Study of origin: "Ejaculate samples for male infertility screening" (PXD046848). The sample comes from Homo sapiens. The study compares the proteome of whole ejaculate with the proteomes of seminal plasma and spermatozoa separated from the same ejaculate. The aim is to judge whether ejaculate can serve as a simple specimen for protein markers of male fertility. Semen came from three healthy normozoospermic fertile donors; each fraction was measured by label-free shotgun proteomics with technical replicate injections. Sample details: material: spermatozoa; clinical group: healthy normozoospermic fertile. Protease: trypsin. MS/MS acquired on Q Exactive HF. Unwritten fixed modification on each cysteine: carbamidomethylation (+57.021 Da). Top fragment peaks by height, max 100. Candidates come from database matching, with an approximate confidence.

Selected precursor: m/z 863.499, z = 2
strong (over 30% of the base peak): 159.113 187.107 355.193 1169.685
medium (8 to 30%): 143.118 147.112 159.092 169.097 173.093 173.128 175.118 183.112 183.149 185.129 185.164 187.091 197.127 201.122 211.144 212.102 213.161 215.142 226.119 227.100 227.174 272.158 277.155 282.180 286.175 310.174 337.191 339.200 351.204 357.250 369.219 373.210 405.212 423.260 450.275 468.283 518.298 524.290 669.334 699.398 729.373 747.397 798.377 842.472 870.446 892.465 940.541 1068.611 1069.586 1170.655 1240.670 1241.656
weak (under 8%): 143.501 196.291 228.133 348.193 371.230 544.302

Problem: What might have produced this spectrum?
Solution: SVVSLATGAGAIYLLYK 90%

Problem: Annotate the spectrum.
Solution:
y_1+: 147.112
a_2+: 159.113
b_2-H2O+: 169.097
b_2+: 187.107
int. SLA: 272.158
b_3+: 286.175
y_2+: 310.174
int. AIY: 348.193
b_4-H2O+: 355.193
int. VSLA: 371.230
b_4+: 373.210
int. GAIY: 405.212
y_3+: 423.260
b_5-H2O+: 468.283
y_5+: 699.398
y_8+: 940.541
y_10+: 1068.611
y_12+: 1240.670